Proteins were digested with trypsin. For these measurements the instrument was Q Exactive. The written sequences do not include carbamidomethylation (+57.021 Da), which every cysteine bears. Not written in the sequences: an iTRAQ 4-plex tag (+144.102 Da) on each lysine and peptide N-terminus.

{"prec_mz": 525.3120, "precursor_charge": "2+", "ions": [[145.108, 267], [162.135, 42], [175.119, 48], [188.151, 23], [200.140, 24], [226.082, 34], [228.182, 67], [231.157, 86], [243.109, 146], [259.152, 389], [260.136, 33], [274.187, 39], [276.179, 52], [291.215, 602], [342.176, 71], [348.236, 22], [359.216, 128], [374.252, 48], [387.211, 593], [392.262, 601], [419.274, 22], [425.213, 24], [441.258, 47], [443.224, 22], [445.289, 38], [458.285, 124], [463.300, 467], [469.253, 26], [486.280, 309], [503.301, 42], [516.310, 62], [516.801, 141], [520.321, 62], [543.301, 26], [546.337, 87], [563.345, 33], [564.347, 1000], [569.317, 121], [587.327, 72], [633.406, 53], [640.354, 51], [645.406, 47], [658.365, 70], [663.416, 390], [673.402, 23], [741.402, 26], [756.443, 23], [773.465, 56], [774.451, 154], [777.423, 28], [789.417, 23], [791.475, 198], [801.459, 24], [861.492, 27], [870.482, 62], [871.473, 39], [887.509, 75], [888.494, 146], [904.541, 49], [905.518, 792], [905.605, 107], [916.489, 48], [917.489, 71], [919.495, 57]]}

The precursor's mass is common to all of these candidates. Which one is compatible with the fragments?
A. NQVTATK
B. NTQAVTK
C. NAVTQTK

Choice A, NQVTATK. b and y ions that find a matching peak: 11 for A, 5 for B and 6 for C.

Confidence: 99%
Identified fragments: y_1 +K at 291.215; y_2 +T at 392.262; y_3 +A at 463.300; y_4 +T at 564.347; y_5 +V at 663.416; y_6 +Q at 791.475; b_1 +N at 259.152; b_2 +Q at 387.211; b_3 +V at 486.280; b_4 +T at 587.327; b_5 +A at 658.365; y_1-NH3 at 274.187; y_2-H2O at 374.252; y_3-H2O at 445.289; y_4-H2O at 546.337; y_5-H2O at 645.406; y_6-H2O at 773.465; y_6-NH3 at 774.451; b_3-NH3 at 469.253; b_4-H2O at 569.317; b_5-H2O at 640.354; b_6-H2O at 741.402; a_1 at 231.157; a_2 at 359.216; a_3 at 458.285; prec-H2O^2+ at 516.310; prec-NH3^2+ at 516.801; intact tag at 145.108